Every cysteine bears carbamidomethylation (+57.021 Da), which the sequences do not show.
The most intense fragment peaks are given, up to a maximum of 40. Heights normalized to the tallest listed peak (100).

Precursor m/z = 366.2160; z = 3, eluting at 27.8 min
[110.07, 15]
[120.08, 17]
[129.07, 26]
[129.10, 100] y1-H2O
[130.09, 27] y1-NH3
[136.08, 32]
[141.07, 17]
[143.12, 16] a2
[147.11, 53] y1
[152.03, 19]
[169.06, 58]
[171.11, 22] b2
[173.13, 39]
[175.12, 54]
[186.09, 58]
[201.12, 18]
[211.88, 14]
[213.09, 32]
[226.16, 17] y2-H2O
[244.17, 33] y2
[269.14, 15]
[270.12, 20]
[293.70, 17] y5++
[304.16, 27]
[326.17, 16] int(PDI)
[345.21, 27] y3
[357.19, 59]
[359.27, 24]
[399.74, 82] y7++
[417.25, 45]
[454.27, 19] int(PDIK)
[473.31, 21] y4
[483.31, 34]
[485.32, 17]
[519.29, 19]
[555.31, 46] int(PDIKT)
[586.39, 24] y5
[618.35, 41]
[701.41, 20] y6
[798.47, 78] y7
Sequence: IGQPDIKTPK
P(correct): 0.99
Molecular formula: C49H85N13O15
Error: -2.4 ppm
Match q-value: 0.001
Source protein: Aminotransferase (aspB, Q18BK6)
Position in protein: 37-46
Neutral mass: 1095.626 Da
Termini: one end was not made by the enzyme
Residues the ladder does not order: I1-G2

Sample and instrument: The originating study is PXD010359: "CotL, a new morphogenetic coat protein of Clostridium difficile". Derived from Clostridioides difficile 630. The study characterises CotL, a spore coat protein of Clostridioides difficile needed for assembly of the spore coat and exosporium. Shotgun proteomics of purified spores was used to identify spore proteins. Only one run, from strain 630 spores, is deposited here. The sample: strain: 630; material: spores; extract: total spore proteins, urea 8 M. Protein digestion was performed with trypsin. Recorded with HCD fragmentation (instrument: Q Exactive HF).